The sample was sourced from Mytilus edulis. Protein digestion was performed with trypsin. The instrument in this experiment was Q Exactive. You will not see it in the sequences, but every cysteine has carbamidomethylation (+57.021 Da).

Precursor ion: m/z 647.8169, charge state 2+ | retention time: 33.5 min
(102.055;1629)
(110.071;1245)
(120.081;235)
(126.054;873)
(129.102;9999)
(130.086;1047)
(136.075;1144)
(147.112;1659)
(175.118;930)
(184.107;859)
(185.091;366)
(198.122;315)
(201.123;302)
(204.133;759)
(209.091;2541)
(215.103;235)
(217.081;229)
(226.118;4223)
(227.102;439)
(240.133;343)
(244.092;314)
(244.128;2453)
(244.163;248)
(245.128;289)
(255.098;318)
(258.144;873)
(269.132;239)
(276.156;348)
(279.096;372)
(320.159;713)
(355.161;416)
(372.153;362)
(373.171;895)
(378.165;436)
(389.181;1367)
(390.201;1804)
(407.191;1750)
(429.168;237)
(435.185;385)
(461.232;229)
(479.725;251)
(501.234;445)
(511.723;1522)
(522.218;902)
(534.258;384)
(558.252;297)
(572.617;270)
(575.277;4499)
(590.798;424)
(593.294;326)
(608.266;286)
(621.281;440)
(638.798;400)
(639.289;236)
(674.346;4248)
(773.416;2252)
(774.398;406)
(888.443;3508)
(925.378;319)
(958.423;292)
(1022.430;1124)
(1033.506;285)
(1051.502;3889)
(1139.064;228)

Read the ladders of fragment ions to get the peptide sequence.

The 2+ precursor ion, m/z 647.8169, has neutral mass 1293.619 Da.

y series read C-terminus first; origin at water plus a proton (19.018):
y1 147.112: +128.094 = K
y2 276.156: +129.044 = E
y3 390.201: +114.045 = N
y5 575.277: +185.076 = tentatively A + N, or G + Q, order unknown
y6 674.346: +99.069 = V
y7 773.416: +99.070 = V
y8 888.443: +115.027 = D
y9 1051.502: +163.059 = Y
MH+ - last y ion: 243.12 = tentatively D + K, or R + S, order unknown

b ladder, read from the N-terminal end, beginning with a proton (1.007):
b2 244.128: +243.121 = tentatively D + K, or G + W, or R + S, order unknown
b3 407.191: +163.063 = Y
b4 522.218: +115.027 = D
b5 621.281: +99.063 = V

Partial sequence: [243.121 Da]YDVV[185.076 Da]NEK.

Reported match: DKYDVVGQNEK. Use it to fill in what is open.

The gap of 243.121 is DK, calculated 243.122.
The gap of 185.076 is GQ, calculated 185.080.
Calculated mass 1293.620 Da; observed 1293.619 Da.

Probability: 99%
Interpreted peaks: [(102.055, "imm E"), (129.102, "y1-H2O"), (130.086, "y1-NH3"), (136.075, "imm Y"), (147.112, "y1"), (215.103, "DV internal"), (226.118, "b2-H2O"), (227.102, "b2-NH3"), (244.092, "NE internal"), (244.128, "b2"), (258.144, "y2-H2O"), (276.156, "y2"), (279.096, "YD internal"), (372.153, "QNE internal"), (373.171, "y3-NH3"), (378.165, "YDV internal"), (389.181, "b3-H2O"), (390.201, "y3"), (407.191, "b3"), (501.234, "y4-NH3"), (522.218, "b4"), (558.252, "y5-NH3"), (575.277, "y5"), (593.294, "a5"), (621.281, "b5"), (674.346, "y6"), (773.416, "y7"), (888.443, "y8"), (1051.502, "y9")]